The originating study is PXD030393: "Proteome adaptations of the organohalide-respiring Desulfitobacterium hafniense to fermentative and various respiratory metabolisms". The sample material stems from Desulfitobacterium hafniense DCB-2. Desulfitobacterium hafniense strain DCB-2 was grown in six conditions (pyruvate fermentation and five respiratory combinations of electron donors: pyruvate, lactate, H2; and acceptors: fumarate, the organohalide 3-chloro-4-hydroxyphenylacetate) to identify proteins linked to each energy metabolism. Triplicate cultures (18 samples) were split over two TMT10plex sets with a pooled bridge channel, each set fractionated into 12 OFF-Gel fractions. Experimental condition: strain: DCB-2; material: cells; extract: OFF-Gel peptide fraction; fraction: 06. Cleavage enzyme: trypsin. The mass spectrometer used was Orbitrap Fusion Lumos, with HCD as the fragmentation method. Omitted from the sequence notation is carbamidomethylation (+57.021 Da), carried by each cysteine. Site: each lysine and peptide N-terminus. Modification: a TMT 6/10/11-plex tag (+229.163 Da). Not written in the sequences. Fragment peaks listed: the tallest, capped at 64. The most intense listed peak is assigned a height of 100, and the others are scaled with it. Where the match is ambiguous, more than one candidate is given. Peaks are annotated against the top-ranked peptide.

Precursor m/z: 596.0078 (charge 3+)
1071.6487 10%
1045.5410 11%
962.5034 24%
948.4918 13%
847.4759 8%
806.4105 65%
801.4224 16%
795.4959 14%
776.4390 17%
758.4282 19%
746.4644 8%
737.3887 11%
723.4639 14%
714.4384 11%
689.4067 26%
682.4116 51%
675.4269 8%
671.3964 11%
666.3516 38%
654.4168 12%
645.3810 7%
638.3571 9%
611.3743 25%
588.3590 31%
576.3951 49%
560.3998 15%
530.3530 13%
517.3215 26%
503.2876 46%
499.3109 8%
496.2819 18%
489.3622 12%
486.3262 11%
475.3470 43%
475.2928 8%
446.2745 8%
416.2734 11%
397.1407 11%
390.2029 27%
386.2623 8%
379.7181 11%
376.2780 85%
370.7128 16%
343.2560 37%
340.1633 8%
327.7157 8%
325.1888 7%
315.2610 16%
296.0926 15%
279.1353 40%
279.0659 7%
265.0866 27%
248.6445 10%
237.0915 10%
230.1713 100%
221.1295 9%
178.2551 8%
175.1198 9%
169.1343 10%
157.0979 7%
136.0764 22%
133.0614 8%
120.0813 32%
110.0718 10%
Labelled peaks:
- 376.28: y1 +K
- 475.35: y2 +V
- 576.40: y3 +T
- 723.46: y4 +F
- 416.27: b2 +SV
- 517.32: b3 +T
- 588.36: b4 +A
- 689.41: b5 +T
- 776.44: b6 +S
- 847.48: b7 +A
- 962.50: b8 +D
- 499.31: b3-H2O
- 671.40: b5-H2O
- 758.43: b6-H2O
- 1045.54: b9-H2O
- 120.08: immonium F
- 230.17: tag ion
Top hit: SVTATSADTFTVK
Probability correct: 99%
Molecular formula: C73[13C]8H134N16[15N]2O26 | Intensity explained: 40% | Backbone bonds with an ion: 11 of 12 | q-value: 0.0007 | Taxon: Desulfitobacterium hafniense | Peptide ends: one end was not made by the enzyme | Stretches of unproven order: S1-V2